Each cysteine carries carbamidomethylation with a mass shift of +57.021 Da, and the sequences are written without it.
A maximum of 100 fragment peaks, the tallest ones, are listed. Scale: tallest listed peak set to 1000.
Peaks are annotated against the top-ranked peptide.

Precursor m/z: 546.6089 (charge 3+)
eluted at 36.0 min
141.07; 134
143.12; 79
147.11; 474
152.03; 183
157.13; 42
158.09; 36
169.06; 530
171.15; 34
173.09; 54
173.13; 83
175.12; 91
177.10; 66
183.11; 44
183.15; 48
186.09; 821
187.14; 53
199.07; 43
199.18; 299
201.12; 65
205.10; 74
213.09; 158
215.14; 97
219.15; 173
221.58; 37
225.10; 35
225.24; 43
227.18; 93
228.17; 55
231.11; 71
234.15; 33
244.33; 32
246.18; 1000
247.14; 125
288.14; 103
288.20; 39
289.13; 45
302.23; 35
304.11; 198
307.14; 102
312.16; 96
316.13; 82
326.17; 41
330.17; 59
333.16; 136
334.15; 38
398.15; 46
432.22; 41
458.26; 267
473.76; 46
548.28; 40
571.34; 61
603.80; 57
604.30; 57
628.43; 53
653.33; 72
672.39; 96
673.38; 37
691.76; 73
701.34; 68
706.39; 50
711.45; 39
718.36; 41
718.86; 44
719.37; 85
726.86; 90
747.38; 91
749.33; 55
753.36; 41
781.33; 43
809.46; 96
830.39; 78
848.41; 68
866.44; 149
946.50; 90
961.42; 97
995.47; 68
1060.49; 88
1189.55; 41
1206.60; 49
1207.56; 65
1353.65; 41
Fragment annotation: 147.11 y1, 246.18 y2, 458.26 y4, 571.34 y5, 672.39 y6, 809.46 y7, 946.50 y8, 473.76 y8++, 1206.60 y10, 603.80 y10++, 653.33 y11++, 726.86 y12++, 186.09 b2, 333.16 b3, 432.22 b4, 228.17 y2-H2O, 1189.55 y10-NH3, 718.36 y12-NH3++, 169.06 b2-NH3, 316.13 b3-NH3, 158.09 a2, 187.14 internal-TL-CO, 213.09 internal-PD, 215.14 internal-TL, 219.15 internal-FV-CO, 231.11 internal-VM, 247.14 internal-FV, 312.16 internal-PDV, 398.15 internal-MEH, 718.86 y12-NH3++ M+1
Peptide call: GQFVMEHHTLPDVK
Match probability: 0.99
PTMs: none
Matched intensity: 58%
Bonds covered: 10 of 13
Species: Bos taurus

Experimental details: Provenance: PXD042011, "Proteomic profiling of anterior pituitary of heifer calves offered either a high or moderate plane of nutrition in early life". The origin of the sample is Bos taurus. Experimental condition: material: anterior pituitary; treatment: high plane of nutrition; time: 21 weeks of age. The digesting enzyme was trypsin. The spectra come from Q Exactive HF, and fragmentation was by HCD.